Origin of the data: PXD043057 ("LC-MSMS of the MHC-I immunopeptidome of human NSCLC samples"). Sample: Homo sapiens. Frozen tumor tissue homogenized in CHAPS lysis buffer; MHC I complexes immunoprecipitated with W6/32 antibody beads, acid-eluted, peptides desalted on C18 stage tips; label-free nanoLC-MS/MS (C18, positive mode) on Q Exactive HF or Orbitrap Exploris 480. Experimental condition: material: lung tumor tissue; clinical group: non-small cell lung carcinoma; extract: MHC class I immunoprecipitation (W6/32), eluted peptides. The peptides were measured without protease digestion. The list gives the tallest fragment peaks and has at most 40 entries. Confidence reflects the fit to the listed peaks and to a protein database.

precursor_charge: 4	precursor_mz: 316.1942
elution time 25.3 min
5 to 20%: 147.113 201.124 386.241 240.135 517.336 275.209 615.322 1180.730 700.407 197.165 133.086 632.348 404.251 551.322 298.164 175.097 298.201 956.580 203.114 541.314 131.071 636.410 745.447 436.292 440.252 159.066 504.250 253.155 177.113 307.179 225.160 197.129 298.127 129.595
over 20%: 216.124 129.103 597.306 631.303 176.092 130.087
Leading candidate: KIM(ox)KDILEKK (prob. 99%)
PTMs: oxidation on M3
Monoisotopic mass: 1260.7475 Da
Precursor mass error: +0.1 ppm
Matched intensity: 38%
Bonds covered: 6 of 9
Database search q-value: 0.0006
Organism: Homo sapiens
Precursor neutral mass: 1260.748 Da
What each peak is:
ion	m/z
y1	147.113
y2	275.209
y3	404.251
y4	517.336
y6	745.447
b5	632.348
y1-H2O	129.103
y1-NH3	130.087
y2-NH3^2+	129.595
y3-H2O	386.241
y8-CH4SO	956.580
b2-NH3	225.160
b5-NH3	615.322
int(IM(ox)KD)	504.250